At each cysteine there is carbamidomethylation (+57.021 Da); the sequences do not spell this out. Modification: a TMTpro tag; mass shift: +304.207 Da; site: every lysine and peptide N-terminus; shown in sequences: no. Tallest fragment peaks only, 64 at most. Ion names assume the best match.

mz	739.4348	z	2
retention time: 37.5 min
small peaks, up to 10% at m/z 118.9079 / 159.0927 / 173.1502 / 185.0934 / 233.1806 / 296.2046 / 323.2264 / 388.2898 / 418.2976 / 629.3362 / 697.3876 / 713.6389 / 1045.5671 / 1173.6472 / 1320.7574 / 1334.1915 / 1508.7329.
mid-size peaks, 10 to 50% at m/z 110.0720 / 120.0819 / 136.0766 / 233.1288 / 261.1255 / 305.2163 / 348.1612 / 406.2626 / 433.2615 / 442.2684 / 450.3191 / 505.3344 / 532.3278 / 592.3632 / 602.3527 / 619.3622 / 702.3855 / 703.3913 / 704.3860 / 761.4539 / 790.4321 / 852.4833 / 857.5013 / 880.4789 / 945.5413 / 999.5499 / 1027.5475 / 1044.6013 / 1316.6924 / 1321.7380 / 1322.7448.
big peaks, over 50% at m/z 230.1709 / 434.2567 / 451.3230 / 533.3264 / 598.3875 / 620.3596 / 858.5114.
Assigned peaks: F immonium at 120.0819; Y immonium at 136.0766; int(SP) at 185.0934; int(PY-CO) at 233.1288; int(PY) at 261.1255; cleaved tag at 305.2163; a1 at 406.2626; b1 at 434.2567; y1 at 451.3230; a2 at 505.3344; b2 at 533.3264; a3 at 592.3632; y2 at 598.3875; b3-H2O at 602.3527; b3 at 620.3596; y3 at 761.4539; a5 at 852.4833; y4 at 858.5114; b5 at 880.4789; y5 at 945.5413; a6 at 999.5499; b6 at 1027.5475; y6 at 1044.6013
Peptide call: EVSPYFK
Match confidence: 99%
PTMs: only the fixed ones
Monoisotopic mass: 1476.8474 Da
Cleavages seen: 6 of 6
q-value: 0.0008
From protein: Alpha-1-syntrophin (Snta1, Q61234)
Location: 165-171
Species: Mus musculus
Neutral mass: 1476.855 Da

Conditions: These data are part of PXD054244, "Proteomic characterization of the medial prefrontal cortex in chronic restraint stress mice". Origin (species): Mus musculus. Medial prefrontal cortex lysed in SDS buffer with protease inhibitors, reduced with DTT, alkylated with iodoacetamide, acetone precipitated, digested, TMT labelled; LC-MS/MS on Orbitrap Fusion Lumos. Recorded for this sample: material: medial prefrontal cortex. The digesting enzyme was trypsin. For these measurements the instrument was Orbitrap Fusion Lumos.